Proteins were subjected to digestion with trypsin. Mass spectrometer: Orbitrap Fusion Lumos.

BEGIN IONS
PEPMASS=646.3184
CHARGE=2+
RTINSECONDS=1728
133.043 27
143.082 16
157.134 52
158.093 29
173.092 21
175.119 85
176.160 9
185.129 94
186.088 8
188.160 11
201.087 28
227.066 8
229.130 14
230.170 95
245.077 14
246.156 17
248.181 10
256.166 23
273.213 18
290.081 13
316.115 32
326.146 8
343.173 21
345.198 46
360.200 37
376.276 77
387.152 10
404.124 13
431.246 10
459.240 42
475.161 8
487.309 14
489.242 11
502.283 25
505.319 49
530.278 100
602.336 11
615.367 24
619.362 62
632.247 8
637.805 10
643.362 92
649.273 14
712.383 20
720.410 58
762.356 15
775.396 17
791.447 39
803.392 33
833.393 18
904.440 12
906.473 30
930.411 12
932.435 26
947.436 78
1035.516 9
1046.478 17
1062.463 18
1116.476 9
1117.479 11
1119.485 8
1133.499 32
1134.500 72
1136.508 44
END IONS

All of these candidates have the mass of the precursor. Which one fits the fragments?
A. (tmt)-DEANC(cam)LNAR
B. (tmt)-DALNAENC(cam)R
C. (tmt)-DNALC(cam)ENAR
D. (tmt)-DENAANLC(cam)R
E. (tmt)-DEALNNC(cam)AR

C fits best. Matched b and y ions per candidate: 7 for A, 5 for B, 15 for C, 3 for D and 5 for E.

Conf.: almost certain
Annotation: 175.12 -> y1+; 246.16 -> y2+; 360.20 -> y3+; 489.24 -> y4+; 649.27 -> y5+; 762.36 -> y6+; 833.39 -> y7+; 947.44 -> y8+; 345.20 -> b1+; 459.24 -> b2+; 530.28 -> b3+; 643.36 -> b4+; 803.39 -> b5+; 932.44 -> b6+; 1046.48 -> b7+; 158.09 -> y1-NH3+; 229.13 -> y2-NH3+; 343.17 -> y3-NH3+; 632.25 -> y5-NH3+; 930.41 -> y8-NH3+; 431.25 -> a2+; 502.28 -> a3+; 615.37 -> a4+; 775.40 -> a5+; 904.44 -> a6+; 637.81 -> parent-NH3++; 157.13 -> AL-CO internal; 185.13 -> AL internal; 186.09 -> NA internal; 290.08 -> C(cam)E internal; 404.12 -> C(cam)EN internal; 475.16 -> C(cam)ENA internal; 133.04 -> immonium C(cam); 230.17 -> whole tag